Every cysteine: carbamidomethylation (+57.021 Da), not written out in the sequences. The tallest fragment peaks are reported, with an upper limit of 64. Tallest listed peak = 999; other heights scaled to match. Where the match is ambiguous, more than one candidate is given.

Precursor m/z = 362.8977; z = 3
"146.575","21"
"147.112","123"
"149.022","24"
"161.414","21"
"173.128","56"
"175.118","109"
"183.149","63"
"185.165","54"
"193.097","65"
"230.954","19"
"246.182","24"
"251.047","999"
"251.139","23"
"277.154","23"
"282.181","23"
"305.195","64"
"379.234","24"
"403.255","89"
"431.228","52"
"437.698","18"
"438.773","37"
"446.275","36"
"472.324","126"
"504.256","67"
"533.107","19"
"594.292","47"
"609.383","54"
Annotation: 472.324 = y4; 175.118 = y1; 403.255 = y7 2+; 305.195 = y5 2+; 183.149 = a2; 609.383 = y5; 438.773 = y8 2+; 379.234 = b4; 282.181 = b3
Rank 1: PIAPVHAILR - 99%
Chemical formula: C51H87N15O11
Matched intensity: 26%
Bond coverage: 6 of 9
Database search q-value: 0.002
Source protein: Guanine nucleotide-binding protein-like 3 homolog (nst-1, Q21086)
Protein's organism: Caenorhabditis elegans
Neutral mass: 1085.671 Da
Residues the ladder does not order: P1-I2, A7-L9

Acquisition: The specimen is from Caenorhabditis elegans. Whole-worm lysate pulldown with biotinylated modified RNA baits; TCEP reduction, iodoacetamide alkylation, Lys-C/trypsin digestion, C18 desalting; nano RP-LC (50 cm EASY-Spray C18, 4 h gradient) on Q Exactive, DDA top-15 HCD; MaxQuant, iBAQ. Conditions of this sample: material: whole worm lysate, RNA bait pulldown; time: gravid adult; medium: NGM plates with E. coli HB101. Digest: trypsin. Acquired on Q Exactive. Charge deconvolution was applied to those fragments whose charge was readable.